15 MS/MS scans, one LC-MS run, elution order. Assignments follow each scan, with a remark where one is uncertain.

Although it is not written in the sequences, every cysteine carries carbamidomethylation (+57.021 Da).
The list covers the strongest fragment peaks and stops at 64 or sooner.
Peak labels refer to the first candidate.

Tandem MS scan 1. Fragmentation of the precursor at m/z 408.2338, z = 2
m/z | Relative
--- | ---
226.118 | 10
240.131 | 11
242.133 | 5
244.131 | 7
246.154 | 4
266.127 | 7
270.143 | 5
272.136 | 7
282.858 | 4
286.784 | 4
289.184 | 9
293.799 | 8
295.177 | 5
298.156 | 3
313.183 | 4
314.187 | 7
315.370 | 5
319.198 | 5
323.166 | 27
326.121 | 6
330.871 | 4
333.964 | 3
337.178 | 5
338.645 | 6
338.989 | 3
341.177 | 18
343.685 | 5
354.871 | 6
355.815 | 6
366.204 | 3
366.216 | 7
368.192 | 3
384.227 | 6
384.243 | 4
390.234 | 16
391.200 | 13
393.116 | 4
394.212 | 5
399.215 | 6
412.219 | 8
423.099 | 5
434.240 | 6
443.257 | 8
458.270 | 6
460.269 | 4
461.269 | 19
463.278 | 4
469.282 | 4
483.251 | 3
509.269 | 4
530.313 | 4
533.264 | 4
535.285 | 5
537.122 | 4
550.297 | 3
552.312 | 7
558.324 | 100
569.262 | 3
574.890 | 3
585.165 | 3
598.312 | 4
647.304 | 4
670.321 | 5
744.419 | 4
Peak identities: nothing assigned
Interpretation: unknown

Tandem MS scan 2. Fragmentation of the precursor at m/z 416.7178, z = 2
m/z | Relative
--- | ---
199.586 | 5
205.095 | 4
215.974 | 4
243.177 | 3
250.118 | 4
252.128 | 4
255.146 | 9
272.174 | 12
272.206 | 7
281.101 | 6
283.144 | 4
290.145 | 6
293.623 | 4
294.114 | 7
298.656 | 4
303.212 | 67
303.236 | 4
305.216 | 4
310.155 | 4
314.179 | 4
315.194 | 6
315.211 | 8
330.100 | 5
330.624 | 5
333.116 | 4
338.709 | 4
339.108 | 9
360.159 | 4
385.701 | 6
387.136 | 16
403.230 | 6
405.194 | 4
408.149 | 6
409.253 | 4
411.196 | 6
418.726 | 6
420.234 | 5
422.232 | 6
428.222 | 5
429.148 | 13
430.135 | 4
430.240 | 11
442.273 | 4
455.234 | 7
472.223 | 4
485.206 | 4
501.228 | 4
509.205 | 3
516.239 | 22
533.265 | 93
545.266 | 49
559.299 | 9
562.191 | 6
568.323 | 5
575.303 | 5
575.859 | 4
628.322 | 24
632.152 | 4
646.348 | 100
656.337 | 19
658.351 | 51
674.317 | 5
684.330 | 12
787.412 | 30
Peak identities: nothing assigned
Interpretation: none found

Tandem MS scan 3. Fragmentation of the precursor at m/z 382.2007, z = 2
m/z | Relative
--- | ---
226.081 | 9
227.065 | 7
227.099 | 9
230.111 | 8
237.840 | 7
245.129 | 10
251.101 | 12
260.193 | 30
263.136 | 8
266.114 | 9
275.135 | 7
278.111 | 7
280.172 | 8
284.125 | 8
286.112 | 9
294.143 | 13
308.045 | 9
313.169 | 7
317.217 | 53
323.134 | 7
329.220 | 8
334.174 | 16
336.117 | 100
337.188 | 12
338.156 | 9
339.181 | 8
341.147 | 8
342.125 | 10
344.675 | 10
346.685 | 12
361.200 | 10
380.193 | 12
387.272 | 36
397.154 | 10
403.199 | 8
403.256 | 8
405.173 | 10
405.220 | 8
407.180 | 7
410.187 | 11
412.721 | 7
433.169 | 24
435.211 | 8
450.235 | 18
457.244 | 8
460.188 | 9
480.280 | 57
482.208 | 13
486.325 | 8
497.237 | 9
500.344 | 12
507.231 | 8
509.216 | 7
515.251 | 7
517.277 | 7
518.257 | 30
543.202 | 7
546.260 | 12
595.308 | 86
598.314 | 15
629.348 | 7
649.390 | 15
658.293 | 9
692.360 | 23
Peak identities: y2 260.193; b3-18 266.114; b3 284.125; y3 317.217; int. YGI 334.174; int. DYG 336.117; y6(2+) 346.685; int. PDYG 433.169; y4 480.280; y5 595.308; y6 692.360
Interpretation: APDYGIK (strong)
Formula: C35H54N8O11
Bond coverage: 5 of 6
Organism: Caulobacter vibrioides

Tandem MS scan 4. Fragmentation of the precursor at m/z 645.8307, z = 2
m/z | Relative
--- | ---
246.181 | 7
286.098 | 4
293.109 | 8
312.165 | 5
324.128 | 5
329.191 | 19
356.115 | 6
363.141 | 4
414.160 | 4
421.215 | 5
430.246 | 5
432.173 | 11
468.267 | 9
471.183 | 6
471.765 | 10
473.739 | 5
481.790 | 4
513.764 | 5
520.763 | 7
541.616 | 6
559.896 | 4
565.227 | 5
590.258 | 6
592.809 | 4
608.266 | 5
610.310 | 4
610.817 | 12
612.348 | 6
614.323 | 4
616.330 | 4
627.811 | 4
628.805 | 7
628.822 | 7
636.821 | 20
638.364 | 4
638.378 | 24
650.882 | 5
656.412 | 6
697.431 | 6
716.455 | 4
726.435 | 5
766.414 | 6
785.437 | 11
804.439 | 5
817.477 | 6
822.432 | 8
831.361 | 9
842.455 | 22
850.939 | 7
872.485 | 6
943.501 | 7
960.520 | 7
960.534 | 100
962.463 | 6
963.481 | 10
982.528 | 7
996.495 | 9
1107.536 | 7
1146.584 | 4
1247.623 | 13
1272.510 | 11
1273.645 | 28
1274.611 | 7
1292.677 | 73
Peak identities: y3-17 312.165; y3 329.191; b5-18 414.160; y8(2+) 430.246; b5 432.173; y4-17 468.267; b6-18 471.183; y9-18(2+) 471.765; y12(2+) 610.310; precursor-18(2+) 636.821; y7-17 785.437; y8-17 842.455; y9-17 943.501; y9 960.534; b10 962.463
Interpretation: ASGDTGFGLRPGR (strong)
Formula: C54H87N19O18
Bond coverage: 4 of 12
Organism: Caulobacter vibrioides

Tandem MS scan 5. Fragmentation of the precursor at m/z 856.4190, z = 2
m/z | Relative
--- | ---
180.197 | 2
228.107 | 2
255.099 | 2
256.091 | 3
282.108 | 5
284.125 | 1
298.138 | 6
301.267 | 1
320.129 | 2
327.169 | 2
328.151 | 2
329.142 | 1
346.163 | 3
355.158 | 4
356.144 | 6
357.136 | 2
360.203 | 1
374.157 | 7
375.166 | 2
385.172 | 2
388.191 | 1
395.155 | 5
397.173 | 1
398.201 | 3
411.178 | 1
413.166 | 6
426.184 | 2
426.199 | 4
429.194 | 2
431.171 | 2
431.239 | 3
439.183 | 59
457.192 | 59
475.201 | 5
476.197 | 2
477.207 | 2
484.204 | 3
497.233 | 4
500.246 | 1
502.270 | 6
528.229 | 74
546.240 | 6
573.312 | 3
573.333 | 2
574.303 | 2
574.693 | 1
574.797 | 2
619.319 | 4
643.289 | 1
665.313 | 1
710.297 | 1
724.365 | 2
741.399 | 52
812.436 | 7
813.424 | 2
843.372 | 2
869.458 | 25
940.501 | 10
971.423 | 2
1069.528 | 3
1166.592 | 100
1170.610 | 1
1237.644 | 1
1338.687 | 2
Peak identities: nothing assigned
Interpretation: not identified

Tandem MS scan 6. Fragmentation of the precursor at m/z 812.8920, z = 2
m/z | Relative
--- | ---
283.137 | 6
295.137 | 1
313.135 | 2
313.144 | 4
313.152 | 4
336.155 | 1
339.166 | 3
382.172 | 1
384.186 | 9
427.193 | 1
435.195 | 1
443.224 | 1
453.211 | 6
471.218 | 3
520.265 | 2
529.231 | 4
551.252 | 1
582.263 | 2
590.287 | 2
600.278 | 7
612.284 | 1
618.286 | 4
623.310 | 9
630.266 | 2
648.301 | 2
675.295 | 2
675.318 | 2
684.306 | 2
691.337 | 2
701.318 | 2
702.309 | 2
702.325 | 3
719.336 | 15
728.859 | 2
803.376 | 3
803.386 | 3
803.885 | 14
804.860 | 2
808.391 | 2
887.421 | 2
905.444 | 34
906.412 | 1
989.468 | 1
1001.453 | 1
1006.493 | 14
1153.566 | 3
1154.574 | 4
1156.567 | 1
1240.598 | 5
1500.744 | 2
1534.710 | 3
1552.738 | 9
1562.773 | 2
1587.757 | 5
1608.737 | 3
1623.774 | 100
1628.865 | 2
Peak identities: nothing assigned
Interpretation: not identified
Seems to contain ions of: APNTSFTPGQGLYDR (2+), giving b3 283.137; b4 384.186; y3 453.211; b5 471.218; b6 618.286; y5 623.310; b7 719.336; y7 808.391; y8 905.444; y9 1006.493; y10 1153.566; y11 1240.598; y14 1552.738

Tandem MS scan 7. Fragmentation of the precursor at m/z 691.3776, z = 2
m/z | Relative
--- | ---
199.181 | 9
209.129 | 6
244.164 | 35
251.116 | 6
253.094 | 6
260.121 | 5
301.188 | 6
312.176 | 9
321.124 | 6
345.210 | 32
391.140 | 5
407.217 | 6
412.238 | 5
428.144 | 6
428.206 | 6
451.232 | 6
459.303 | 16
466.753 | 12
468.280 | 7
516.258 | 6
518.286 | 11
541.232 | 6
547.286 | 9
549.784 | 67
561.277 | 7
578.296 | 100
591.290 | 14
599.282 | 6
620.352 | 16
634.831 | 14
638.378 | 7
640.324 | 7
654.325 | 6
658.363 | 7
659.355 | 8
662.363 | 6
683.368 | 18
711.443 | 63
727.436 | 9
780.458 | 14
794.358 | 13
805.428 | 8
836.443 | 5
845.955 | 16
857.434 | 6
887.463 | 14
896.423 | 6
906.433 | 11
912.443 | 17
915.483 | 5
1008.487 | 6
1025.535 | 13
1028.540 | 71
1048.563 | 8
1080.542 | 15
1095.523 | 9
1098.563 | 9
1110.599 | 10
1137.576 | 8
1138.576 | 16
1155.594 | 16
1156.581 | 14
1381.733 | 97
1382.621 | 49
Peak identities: nothing assigned
Interpretation: none found

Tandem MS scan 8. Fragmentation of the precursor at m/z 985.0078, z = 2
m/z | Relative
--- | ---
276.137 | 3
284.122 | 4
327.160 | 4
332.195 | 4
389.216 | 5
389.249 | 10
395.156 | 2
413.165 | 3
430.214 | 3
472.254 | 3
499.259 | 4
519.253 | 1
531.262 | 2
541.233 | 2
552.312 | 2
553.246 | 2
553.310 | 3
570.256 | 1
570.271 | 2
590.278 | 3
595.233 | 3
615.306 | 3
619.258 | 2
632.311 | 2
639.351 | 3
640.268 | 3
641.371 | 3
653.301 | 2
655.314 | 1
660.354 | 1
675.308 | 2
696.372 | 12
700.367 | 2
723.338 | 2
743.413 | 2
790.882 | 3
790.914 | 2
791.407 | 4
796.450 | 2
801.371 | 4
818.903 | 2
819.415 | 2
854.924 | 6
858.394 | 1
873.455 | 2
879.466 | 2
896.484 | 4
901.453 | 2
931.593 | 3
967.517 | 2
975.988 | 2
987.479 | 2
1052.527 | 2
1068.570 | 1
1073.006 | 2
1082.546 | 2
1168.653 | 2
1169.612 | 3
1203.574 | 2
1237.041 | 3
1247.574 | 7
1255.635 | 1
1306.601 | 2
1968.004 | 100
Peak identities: int. GPE 284.122; b3 332.195; b4 389.216; y3 389.249; int. PEGE 413.165; y4 552.312; b6 615.306; y5 639.351; y6 696.372; b8 801.371; y16(2+) 818.903; y8-17 879.466; y8 896.484; y9 967.517; precursor-17(2+) 975.988; y10 1068.570; precursor 1968.004
Interpretation: FLAGPEGEVTATVGSYNKK isolated at M+1 (strong)
Formula: C88H138N22O29
Bond coverage: 11 of 18

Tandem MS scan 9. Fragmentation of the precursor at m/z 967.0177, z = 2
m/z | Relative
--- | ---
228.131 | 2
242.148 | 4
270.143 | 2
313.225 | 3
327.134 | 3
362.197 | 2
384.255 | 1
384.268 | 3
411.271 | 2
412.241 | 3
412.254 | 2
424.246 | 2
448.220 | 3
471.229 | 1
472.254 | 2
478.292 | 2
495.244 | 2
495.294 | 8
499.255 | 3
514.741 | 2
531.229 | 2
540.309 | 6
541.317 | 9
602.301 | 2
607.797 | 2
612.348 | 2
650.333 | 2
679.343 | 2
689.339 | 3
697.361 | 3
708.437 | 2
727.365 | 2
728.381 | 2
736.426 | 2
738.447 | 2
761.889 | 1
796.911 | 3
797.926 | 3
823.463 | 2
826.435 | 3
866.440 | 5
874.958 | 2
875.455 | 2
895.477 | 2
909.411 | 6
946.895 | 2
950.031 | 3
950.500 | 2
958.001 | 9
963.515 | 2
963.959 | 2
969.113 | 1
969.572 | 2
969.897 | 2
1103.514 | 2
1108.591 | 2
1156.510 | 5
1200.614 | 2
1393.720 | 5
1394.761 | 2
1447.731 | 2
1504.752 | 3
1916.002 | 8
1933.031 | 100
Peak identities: nothing assigned
Interpretation: unassigned

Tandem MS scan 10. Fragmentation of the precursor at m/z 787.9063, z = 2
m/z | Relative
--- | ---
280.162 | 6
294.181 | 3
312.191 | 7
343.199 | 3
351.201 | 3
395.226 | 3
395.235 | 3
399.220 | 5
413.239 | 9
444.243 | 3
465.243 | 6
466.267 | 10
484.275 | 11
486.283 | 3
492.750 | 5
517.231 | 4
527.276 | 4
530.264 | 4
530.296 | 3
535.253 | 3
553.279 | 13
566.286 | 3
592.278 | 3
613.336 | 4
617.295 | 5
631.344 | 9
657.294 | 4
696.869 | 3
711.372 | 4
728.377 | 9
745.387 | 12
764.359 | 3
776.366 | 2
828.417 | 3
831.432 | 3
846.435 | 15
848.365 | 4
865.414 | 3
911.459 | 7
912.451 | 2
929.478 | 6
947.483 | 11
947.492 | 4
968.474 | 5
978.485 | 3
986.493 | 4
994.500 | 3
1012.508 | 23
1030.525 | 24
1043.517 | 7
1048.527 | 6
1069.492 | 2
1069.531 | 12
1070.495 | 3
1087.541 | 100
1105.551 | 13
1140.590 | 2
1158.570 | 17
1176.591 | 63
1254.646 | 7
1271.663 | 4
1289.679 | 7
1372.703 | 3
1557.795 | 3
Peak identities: nothing assigned
Interpretation: unassigned

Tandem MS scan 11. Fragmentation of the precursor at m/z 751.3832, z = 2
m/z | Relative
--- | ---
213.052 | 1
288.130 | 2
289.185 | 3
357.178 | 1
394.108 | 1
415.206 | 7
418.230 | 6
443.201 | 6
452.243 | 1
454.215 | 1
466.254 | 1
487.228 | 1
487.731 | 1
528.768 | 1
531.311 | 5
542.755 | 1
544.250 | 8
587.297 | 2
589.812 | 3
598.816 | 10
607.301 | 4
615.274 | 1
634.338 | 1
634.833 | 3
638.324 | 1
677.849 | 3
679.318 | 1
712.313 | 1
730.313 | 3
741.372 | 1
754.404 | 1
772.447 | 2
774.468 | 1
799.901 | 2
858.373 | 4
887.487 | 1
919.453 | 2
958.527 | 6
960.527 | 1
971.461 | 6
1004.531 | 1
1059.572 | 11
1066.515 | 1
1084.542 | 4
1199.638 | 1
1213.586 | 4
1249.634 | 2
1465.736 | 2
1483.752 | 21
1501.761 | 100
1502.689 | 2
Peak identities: nothing assigned
Interpretation: none found

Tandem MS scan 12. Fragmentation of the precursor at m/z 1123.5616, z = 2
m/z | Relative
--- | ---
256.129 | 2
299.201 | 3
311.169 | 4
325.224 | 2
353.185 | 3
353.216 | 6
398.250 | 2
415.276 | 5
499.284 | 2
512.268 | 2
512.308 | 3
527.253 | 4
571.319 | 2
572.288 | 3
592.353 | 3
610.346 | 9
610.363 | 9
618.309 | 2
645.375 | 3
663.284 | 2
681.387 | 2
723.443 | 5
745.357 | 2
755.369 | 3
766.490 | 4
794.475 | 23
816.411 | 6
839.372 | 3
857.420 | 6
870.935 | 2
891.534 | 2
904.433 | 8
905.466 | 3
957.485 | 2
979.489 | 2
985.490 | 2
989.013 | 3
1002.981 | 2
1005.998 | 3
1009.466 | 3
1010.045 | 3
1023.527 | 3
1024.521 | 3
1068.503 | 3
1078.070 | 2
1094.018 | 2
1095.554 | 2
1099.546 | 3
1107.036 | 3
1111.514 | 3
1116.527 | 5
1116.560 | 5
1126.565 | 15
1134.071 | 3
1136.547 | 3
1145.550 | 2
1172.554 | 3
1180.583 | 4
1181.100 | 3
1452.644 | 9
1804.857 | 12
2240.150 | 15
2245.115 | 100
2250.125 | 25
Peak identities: b4-18 311.169; b7-18 592.353; b7 610.363; b8 723.443; b9 794.475; b10 891.534; y18-17(2+) 979.489; y12 1452.644; y16 1804.857
Interpretation: LASGLPALAPCTPTGCMM(ox)LIR (weak) / LASGLPALAPCTPTGCM(ox)MLIR (weak)
Organism: Caulobacter vibrioides

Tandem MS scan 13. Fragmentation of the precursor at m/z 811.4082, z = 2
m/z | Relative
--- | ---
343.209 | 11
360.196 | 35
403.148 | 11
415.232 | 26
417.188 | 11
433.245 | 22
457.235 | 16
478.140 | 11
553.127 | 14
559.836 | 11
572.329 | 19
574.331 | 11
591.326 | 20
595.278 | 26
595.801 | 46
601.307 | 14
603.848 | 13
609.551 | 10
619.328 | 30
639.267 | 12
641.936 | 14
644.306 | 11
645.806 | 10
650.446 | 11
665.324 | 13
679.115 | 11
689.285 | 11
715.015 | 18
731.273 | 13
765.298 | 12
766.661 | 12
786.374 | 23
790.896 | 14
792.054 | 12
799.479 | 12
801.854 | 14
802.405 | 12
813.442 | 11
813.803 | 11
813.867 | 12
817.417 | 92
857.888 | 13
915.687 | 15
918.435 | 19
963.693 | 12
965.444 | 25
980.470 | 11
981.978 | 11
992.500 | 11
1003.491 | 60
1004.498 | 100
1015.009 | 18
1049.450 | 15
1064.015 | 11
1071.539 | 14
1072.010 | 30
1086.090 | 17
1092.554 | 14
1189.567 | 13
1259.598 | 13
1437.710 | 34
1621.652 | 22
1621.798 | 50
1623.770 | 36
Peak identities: nothing assigned
Interpretation: none found

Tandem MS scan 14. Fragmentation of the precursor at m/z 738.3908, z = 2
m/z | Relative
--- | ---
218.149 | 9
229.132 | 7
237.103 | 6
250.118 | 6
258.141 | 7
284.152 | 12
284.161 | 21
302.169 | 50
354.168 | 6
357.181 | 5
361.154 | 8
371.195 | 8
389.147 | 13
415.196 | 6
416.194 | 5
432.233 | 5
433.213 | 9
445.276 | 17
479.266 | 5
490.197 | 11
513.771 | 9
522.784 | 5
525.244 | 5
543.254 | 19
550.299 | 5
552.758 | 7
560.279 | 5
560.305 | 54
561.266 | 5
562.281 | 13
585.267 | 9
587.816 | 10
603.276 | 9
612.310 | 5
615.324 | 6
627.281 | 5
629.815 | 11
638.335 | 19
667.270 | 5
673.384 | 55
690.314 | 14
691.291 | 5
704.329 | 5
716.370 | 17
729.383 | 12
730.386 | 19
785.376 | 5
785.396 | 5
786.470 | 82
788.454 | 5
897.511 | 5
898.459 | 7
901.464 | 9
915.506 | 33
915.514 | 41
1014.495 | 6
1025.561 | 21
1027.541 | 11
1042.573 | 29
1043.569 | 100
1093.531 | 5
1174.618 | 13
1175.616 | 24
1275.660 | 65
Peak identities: nothing assigned
Interpretation: unidentified

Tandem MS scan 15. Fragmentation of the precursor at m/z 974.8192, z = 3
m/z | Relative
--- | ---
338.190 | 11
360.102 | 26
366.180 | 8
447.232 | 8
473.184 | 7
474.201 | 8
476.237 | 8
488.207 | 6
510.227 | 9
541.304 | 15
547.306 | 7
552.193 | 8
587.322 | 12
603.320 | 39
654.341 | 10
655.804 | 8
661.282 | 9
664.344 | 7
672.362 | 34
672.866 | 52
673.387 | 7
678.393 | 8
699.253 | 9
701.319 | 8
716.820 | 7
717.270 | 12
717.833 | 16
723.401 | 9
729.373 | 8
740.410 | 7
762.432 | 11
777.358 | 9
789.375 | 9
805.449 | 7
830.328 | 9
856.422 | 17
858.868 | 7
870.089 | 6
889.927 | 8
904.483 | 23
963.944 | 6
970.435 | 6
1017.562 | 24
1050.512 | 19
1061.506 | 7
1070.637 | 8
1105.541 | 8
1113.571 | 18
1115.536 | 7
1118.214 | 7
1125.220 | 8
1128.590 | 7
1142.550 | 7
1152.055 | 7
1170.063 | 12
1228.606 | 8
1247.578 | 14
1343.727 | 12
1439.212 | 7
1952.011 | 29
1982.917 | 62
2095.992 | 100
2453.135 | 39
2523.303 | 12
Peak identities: y4 447.232; y6 603.320; y13(2+) 672.362; y13(2+) isotope 672.866; b7-18 701.319; y9 904.483; y10 1017.562; y11-17 1128.590; y13 1343.727
Interpretation: EISGFNANANVEWFPTQLTTVGVNASR (weak)
Likely also present: DDEIDEILGFNLGADDYMHKPFSQR (3+), giving b3 360.102; b4 473.184; y17 1982.917; y18 2095.992; y21 2453.135

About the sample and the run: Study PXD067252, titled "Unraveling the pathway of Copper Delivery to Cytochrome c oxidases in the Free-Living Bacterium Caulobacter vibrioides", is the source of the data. Sample origin: Caulobacter vibrioides NA1000. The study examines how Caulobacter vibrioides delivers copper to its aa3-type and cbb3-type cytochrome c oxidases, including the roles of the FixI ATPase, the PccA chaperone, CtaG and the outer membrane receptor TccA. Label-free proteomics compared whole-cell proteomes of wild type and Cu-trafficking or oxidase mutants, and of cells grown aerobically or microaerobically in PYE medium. Sample conditions: strain: NA1000; material: whole cells. Protease: trypsin. Instrument for these spectra: timsTOF Pro.